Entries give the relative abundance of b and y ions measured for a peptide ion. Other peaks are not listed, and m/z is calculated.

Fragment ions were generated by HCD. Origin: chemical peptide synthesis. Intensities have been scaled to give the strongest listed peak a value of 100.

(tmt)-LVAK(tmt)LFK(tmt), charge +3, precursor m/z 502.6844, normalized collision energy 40
343.254	100	b1
376.276	57	y1
435.812	32	b4++
442.323	60	b2
492.355	19	b5++
497.347	19	y4++
513.360	33	b3
523.344	68	y2
532.865	52	y5++
565.889	16	b6++
582.399	78	y6++
636.428	64	y3
870.618	5	b4
983.702	2	b5
993.686	11	y4
1064.723	8	y5
1163.792	6	y6

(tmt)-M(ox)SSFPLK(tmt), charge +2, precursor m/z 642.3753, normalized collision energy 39
376.276	73	y1
377.206	13	b1
464.238	4	b2
489.360	7	y2
551.270	6	b3
586.413	100	y3
698.338	6	b4
733.481	14	y4
820.513	17	y5
907.545	15	y6

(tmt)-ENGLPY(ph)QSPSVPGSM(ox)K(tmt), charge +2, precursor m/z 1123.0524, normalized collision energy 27
359.213	9	b1
376.276	9	y1
473.256	9	b2
523.311	3	y2
530.277	9	b3
610.343	2	y3
643.361	100	b4
667.365	1	y4
740.414	2	b5
764.417	96	y5
801.875	3	y12++
863.486	6	y6
943.950	2	y15++
1047.571	24	y8
1111.502	12	b7
1134.603	10	y9
1198.534	10	b8
1382.619	2	b10
1481.688	22	b11
1505.691	2	y11
1602.744	31	y12
1772.849	2	y14
1886.892	2	y15

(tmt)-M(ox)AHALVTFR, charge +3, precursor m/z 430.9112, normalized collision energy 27
175.119	7	y1
261.655	10	y4++
293.154	100	b3++
318.197	1	y5++
322.187	3	y2
328.673	54	b4++
353.716	4	y6++
377.206	2	b1
385.215	15	b5++
422.245	3	y7++
423.235	19	y3
434.749	3	b6++
448.243	5	b2
457.764	1	y8++
522.303	27	y4
585.302	3	b3
635.388	20	y5
656.339	1	b4
706.425	15	y6

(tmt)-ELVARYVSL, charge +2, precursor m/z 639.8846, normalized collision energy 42
132.102	17	y1
219.134	40	y2
359.213	75	b1
399.755	76	b5++
460.782	4	y8++
472.297	72	b2
481.287	15	b6++
530.821	11	b7++
571.365	100	b3
574.337	13	b8++
637.367	7	y5
642.402	43	b4
708.404	11	y6
798.503	2	b5
807.472	21	y7
920.556	22	y8
961.567	1	b6

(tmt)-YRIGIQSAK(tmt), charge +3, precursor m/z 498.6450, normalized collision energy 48
224.160	5	y2++
275.171	41	b2++
331.713	6	b3++
360.224	17	b4++
376.276	100	y1
393.234	45	b1
416.766	6	b5++
447.313	59	y2
480.795	19	b6++
524.311	8	b7++
534.345	72	y3
549.335	16	b2
662.403	28	y4
719.440	11	b4
832.509	16	y6

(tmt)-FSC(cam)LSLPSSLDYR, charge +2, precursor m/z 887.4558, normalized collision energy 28
175.119	6	y1
338.182	100	y2
377.239	10	b1
453.209	2	y3
464.271	4	b2
624.301	5	b3
737.385	8	b4
824.417	11	b5
837.410	16	y7
937.501	27	b6
950.494	3	y8
1037.526	7	y9
1121.586	1	b8
1150.610	2	y10
1208.618	2	b9
1310.641	2	y11
1321.702	1	b10
1397.673	6	y12
1436.729	32	b11

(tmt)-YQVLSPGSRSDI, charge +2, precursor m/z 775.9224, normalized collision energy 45
132.102	5	y1
247.129	3	y2
393.234	64	b1
490.262	5	y4
521.292	100	b2
609.346	3	b9++
620.361	59	b3
710.375	3	b11++
731.368	13	y7
733.445	31	b4
818.400	16	y8
820.477	20	b5
931.484	8	y9
1030.553	4	y10
1158.611	4	y11

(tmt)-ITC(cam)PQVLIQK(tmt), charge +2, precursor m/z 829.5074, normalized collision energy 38
343.254	100	b1
376.276	79	y1
444.302	57	b2
504.334	82	y2
527.845	3	y7++
604.333	69	b3
617.418	54	y3
701.385	3	b4
730.502	47	y4
928.512	37	b6
957.629	4	y6
1041.596	29	b7
1054.682	39	y7
1154.681	12	b8
1214.713	8	y8
1282.739	4	b9
1315.760	12	y9

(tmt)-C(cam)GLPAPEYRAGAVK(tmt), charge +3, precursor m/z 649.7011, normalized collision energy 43
376.276	52	y1
390.201	42	b1
415.774	5	y6++
447.222	88	b2
475.344	20	y2
497.306	38	y7++
546.381	11	y3
560.306	100	b3
603.403	29	y4
610.353	9	y9++
637.332	5	b9++
645.872	2	y10++
657.359	10	b4
674.440	31	y5
694.398	19	y11++
728.396	37	b5
736.880	2	b12++
750.940	2	y12++
779.451	3	y13++
954.492	8	b7
993.604	3	y7
1219.700	4	y9
1387.790	7	y11

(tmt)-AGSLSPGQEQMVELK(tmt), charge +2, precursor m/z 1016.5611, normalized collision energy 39
301.207	39	b1
358.229	30	b2
376.276	86	y1
445.261	100	b3
489.360	55	y2
558.345	66	b4
618.402	42	y3
645.377	81	b5
694.376	2	y10++
717.471	19	y4
799.451	6	b7
848.511	13	y5
927.510	10	b8
976.570	7	y6
1056.552	10	b9
1105.612	5	y7
1184.611	8	b10
1233.671	2	y8
1290.693	3	y9
1315.651	5	b11
1387.745	9	y10
1414.720	2	b12
1474.777	2	y11
1543.762	1	b13

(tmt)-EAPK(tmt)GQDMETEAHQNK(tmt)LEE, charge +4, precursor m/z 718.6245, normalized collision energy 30
148.060	25	y1
563.806	50	y7++
592.837	75	b7++
599.325	50	y8++
628.317	50	b13+++
671.003	50	b14+++
709.018	25	b15+++
722.879	50	b9++
837.924	100	b11++
838.428	75	y18+++
861.488	50	y5
873.443	100	b12++
989.547	50	y6

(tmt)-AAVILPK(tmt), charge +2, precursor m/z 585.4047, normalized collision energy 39
301.207	20	b1
372.244	36	b2
376.276	14	y1
471.313	51	b3
473.328	100	y2
584.397	54	b4
586.413	26	y3
697.481	35	b5
699.497	14	y4
798.565	6	y5
869.602	7	y6

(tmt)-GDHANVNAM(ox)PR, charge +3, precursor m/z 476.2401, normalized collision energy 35
175.119	3	y1
270.142	100	b3++
272.172	8	y2
305.661	39	b4++
362.682	92	b5++
402.219	30	b2
412.217	13	b6++
419.207	3	y3
469.238	7	b7++
490.244	11	y4
504.757	5	b8++
539.278	24	b3
604.287	19	y5
610.315	5	b4
703.356	8	y6
724.358	3	b5
817.398	7	y7
888.436	1	y8